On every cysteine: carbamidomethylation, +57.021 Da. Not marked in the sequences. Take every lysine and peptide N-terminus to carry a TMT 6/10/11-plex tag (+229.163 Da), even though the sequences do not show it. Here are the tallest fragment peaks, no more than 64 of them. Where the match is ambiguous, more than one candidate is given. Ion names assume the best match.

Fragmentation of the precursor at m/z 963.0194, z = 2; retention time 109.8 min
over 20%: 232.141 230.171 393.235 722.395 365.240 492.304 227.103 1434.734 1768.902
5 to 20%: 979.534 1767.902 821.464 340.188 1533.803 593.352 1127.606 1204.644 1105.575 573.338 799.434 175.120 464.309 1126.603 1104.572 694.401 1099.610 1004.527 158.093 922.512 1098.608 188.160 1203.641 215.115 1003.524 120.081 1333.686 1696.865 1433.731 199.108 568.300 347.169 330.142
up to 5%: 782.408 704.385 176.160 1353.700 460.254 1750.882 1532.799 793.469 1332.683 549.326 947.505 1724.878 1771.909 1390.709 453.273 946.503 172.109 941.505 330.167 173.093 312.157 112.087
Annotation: 175.120: y1, 232.141: y2, 347.169: y3, 460.254: y4, 573.338: y5, 799.434: y7, 946.503: y8, 1003.524: y9, 1104.572: y10, 1203.641: y11, 1332.683: y12, 1433.731: y13, 1532.799: y14, 393.235: b1, 492.304: b2, 593.352: b3, 722.395: b4, 821.464: b5, 922.512: b6, 979.534: b7, 1126.603: b8, 158.093: y1-NH3, 215.115: y2-NH3, 330.142: y3-NH3, 782.408: y7-NH3, 704.385: b4-H2O, 365.240: a1, 464.309: a2, 694.401: a4, 793.469: a5, 1098.608: a8, 199.108: int(PE-CO), 227.103: int(PE), 312.157: int(VTE-H2O), 330.167: int(VTE), 340.188: int(PEI), 453.273: int(PEIL), 568.300: int(PEILD), 112.087: immonium R-NH3, 120.081: immonium F, 230.171: whole tag, 947.505: y8 iso1, 1004.527: y9 iso1, 1099.610: a8 iso1, 1105.575: y10 iso1, 1127.606: b8 iso1
First choice: YVTEVTGFPEILDGR - very high
Modified residues: only the fixed ones; Chemical formula: C85[13C]4H138N19[15N]O27; Theoretical neutral mass: 1924.0145 Da; Matched intensity: 82%; Bonds covered: 13 of 14; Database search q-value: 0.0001; Species: Desulfitobacterium hafniense; Residues the ladder does not order: P9-E10

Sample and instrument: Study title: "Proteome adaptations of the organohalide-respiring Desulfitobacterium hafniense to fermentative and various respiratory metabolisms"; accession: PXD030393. In terms of species, the sample is from Desulfitobacterium hafniense DCB-2. Sample conditions: strain: DCB-2; material: cells; extract: OFF-Gel peptide fraction; fraction: 01. Proteolysis was carried out with trypsin. Peptides were fragmented with HCD and the spectra were recorded on Orbitrap Fusion Lumos.